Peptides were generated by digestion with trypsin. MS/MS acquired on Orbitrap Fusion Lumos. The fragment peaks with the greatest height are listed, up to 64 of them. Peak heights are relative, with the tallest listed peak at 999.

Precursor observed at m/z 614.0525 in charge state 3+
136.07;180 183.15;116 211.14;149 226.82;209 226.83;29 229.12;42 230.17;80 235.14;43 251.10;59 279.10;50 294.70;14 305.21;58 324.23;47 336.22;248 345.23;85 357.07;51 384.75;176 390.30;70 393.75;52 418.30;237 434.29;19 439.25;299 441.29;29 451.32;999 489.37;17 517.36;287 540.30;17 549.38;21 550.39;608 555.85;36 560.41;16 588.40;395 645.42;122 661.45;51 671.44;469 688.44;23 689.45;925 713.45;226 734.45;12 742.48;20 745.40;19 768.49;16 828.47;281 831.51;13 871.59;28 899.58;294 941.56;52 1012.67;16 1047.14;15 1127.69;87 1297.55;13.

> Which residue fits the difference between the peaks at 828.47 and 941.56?
The residue mass of leucine or isoleucine (L/I) is 113.08, which matches the gap of 113.09.

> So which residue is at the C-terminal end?
Lysine, K.

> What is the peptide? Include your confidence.
[+304.2071]-LVATPLIDYVK[+304.2071] - very high

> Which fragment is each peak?
136.07  immonium Y
183.15  int PL-CO
211.14  int PL
229.12  int ID
251.10  int DY-CO
279.10  int DY
305.21  tag ion
324.23  int PLI
390.30  a1
418.30  b1
434.29  y1-NH3
439.25  int PLID
451.32  y1
489.37  a2
517.36  b2
550.39  y2
560.41  a3
588.40  b3
661.45  a4
671.44  b4-H2O
689.45  b4
713.45  y3
768.49  b5-H2O
828.47  y4
871.59  a6
899.58  b6
941.56  y5
1012.67  b7
1127.69  b8